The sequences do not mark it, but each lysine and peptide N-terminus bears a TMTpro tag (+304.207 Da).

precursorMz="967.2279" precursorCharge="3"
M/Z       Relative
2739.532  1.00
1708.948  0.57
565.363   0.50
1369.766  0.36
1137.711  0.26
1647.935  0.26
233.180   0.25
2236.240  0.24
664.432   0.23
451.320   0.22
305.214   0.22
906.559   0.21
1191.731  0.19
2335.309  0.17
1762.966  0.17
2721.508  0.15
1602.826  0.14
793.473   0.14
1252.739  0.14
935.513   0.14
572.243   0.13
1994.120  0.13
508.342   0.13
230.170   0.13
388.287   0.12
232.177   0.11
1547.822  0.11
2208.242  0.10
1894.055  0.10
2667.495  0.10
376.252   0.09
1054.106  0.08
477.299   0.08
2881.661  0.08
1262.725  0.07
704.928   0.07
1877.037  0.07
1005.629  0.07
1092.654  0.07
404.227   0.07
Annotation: 451.320 = y1, 508.342 = y2, 565.363 = y3, 664.432 = y4, 793.473 = y5, 906.559 = y6, 1005.629 = y7, 1092.654 = y8, 1191.731 = y9, 1647.935 = y13, 1762.966 = y14, 1262.725 = y18++, 376.252 = b1, 477.299 = b2, 1137.711 = b5, 1252.739 = b6, 704.928 = b7++, 1708.948 = b10, 1994.120 = b13, 1054.106 = b14++, 2236.240 = b15, 2335.309 = b16, 1877.037 = b12-H2O, 2208.242 = a15, 305.214 = intact tag
Peptide call: ATLKDDRGQDVSVLEVGGK - 99%
Elemental formula: C107[13C]21H218N28[15N]6O40
Monoisotopic mass: 2898.6596 Da
Precursor error: +0.8 ppm
Matched intensity: 60%
Bond coverage: 14 of 18
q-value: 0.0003
Order not shown by the fragments: L3-D5, G8-D10

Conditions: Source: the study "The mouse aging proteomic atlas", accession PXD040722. The specimen is from Mus musculus. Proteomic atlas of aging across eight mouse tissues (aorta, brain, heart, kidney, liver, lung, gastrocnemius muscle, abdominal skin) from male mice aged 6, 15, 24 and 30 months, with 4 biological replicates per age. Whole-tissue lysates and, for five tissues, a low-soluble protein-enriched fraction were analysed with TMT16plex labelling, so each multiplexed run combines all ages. Digestion protease: trypsin. Data acquired on Orbitrap Fusion Lumos.